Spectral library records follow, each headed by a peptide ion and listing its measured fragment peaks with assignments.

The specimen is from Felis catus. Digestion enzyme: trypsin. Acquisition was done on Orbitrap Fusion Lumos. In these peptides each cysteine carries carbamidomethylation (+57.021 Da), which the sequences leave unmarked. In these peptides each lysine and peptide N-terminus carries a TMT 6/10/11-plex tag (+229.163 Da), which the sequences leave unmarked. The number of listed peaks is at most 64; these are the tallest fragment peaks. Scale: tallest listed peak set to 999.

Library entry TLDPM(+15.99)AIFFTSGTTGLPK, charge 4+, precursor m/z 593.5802
102.055  34 / 110.071  30 / 120.080  214 immonium F / 136.075  56 / 159.076  38 internal GT
159.091  174 / 171.076  44 / 185.092  39 / 212.102  102 / 230.169  162 cleaved tag
237.167  270 y2++ / 245.095  38 internal PM(+15.99) / 267.148  39 internal FF-CO / 295.143  35 internal FF / 311.134  37
328.694  95 / 359.212  46 / 376.275  326 y1 / 402.211  195 / 437.730  143
444.300  42 b2 / 448.266  31 / 464.740  29 / 472.295  39 / 473.328  999 y2
494.272  115 / 511.769  67 / 520.274  42 / 520.769  40 / 530.348  50
534.772  38 / 543.287  39 / 546.382  33 / 547.273  82 / 559.328  574 b3
567.805  41 / 585.296  66 / 619.338  31 / 643.362  33 / 643.434  62 y4
656.379  65 b4 / 659.396  30 / 660.400  38 / 669.374  69 / 670.377  79
687.386  259 / 688.388  261 / 731.395  33 / 736.326  30 / 744.482  30 y5
756.444  62 / 803.410  54 b5 / 803.484  42 / 810.454  43 b6-CH4SO / 846.454  35 a6
865.374  29 / 874.452  235 b6 / 895.520  63 / 898.483  88 y15-NH3++ / 899.483  221
987.534  104 b7 / 1057.551  32 / 1134.601  80 b8 / 1281.674  30 b9
Confidence in the match: 99%

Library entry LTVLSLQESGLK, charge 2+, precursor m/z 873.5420
110.071  170 / 120.080  176 / 136.075  92 / 175.118  94 / 178.236  348
230.169  999 cleaved tag / 248.180  126 / 315.259  154 a1 / 343.254  388 b1 / 356.156  56
360.650  50 / 376.275  539 y1 / 400.274  63 / 416.306  61 a2 / 418.375  47
426.292  63 b2-H2O / 435.579  54 / 444.301  379 b2 / 458.280  86 / 482.041  49
489.359  120 y2 / 501.240  50 / 515.373  94 a3 / 525.360  68 b3-H2O / 543.369  415 b3
545.348  73 / 546.380  107 y3 / 631.319  49 / 633.411  300 y4 / 643.021  47
650.333  152 / 656.453  336 b4 / 725.470  98 b5-H2O / 730.427  51 / 743.484  314 b5
762.454  150 y5 / 818.460  60 / 838.556  113 b6-H2O / 841.458  172 / 842.524  60
856.570  90 b6 / 859.464  71 / 864.537  171 p-H2O++ / 865.028  76 p-NH3++ / 890.510  209 y6
971.575  70 / 984.627  137 b7 / 988.518  69 / 1003.596  181 y7 / 1016.481  64
1068.020  53 / 1090.627  391 y8 / 1099.534  66 / 1113.666  121 b8 / 1203.710  302 y9
1257.719  59 b10 / 1302.777  106 y10 / 1370.793  85 b11 / 1388.798  65 / 1403.824  208 y11
1404.601  63 / 1516.893  75 / 1571.252  55 / 1588.952  144
Confidence in the match: 99%